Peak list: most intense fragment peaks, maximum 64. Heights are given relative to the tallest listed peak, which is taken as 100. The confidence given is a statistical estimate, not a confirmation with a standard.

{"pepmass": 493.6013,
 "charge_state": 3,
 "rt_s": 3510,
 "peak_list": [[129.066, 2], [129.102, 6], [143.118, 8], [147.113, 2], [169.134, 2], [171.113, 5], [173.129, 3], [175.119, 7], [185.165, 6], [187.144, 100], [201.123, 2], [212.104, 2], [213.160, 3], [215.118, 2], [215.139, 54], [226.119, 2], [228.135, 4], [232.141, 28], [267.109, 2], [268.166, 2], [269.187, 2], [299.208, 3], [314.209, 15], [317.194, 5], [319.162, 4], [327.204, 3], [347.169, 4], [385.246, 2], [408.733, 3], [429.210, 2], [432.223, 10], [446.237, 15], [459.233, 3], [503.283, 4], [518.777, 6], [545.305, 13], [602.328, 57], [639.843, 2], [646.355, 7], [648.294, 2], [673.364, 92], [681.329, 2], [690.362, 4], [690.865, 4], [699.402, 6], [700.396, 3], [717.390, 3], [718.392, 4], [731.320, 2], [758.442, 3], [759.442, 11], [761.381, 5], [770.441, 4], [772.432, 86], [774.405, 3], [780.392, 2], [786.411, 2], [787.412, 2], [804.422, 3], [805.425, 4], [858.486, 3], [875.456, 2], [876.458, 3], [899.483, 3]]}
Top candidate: VTIEHEAPVALGDK
Estimated probability: 90%
Molecular formula: C65H107N17O22
Theoretical neutral mass: 1477.7777 Da
Error: +3.0 ppm
Organism: Mycobacterium tuberculosis
Observed mass: 1477.782 Da
Residues the ladder does not order: P8-V9, A10-L11, G12-D13
Peak labels: 147.113 is y1, 319.162 is y3, 503.283 is y5, 699.402 is y7, 770.441 is y8, 899.483 is y9, 518.777 is y10++, 639.843 is y12++, 690.362 is y13++, 201.123 is b2, 314.209 is b3, 780.392 is b7, 129.102 is y1-H2O, 173.129 is a2, 690.865 is y13++ isotope
Likely also present: TLVAGVVDGR [z=2] - 175.119 is y1, 215.139 is b2, 232.141 is y2, 347.169 is y3, 385.246 is b4, 446.237 is y4, 545.305 is y5, 602.328 is y6, 673.364 is y7, 772.432 is y8

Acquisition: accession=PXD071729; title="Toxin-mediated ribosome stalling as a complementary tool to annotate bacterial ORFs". The sample derives from Mycobacterium tuberculosis H37Rv. The protein sample was treated with trypsin for digestion. Analysis was carried out on Orbitrap Eclipse.